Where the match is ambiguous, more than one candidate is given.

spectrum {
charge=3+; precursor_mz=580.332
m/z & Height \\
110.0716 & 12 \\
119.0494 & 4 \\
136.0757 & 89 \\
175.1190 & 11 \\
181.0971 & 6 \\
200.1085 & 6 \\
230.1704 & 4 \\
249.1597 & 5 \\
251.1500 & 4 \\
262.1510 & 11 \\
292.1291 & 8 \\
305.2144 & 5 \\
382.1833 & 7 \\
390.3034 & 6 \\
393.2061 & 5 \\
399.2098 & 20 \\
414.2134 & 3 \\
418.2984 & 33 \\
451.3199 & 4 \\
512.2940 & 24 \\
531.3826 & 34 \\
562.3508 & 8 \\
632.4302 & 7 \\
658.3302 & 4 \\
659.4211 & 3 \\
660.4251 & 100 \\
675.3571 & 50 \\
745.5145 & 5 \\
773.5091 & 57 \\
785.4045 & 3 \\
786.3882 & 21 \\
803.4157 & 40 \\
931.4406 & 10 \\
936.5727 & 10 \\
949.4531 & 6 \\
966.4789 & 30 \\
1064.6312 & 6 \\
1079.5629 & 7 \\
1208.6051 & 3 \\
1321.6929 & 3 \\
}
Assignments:
175.1190,y(1) +R
262.1510,y(2) +S
399.2098,y(3) +H
200.1085,y(3)++
512.2940,y(4) +L
675.3571,y(5) +Y
803.4157,y(6) +Q
966.4789,y(7) +Y
1079.5629,y(8) +L
1208.6051,y(9) +E
1321.6929,y(10) +L
418.2984,b(1) +(+304.21)-L
531.3826,b(2) +L
660.4251,b(3) +E
773.5091,b(4) +L
936.5727,b(5) +Y
1064.6312,b(6) +Q
382.1833,y(3)-NH3
658.3302,y(5)-NH3
785.4045,y(6)-H2O
786.3882,y(6)-NH3
393.2061,y(6)-H2O++
949.4531,y(7)-NH3
390.3034,a(1)
632.4302,a(3)
745.5145,a(4)
251.1500,int LH
292.1291,int YQ
414.2134,int YLH
110.0716,H immonium
136.0757,Y immonium
305.2144,tag ion
First choice: (+304.21)-LLELYQYLHSR, secure
Modifications: a TMTpro tag on the N-terminus | Molecular formula: C75[13C]7H128N18[15N]2O21 | Monoisotopic mass: 1737.9738 Da | Cleavages seen: 10 of 10 | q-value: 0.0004 | Order not shown by the fragments: none

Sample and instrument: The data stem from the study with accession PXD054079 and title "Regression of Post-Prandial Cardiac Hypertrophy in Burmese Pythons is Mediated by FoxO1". The sample was prepared from Python bivittatus. Conditions of this sample: material: heart ventricle tissue; mixed: pooled feeding timepoints (TMT multiplex). The protease here was trypsin. The experiment used Q Exactive HF-X as its mass spectrometer. Multiply charged fragments may be listed at their singly charged m/z, since the data were charge-deconvoluted.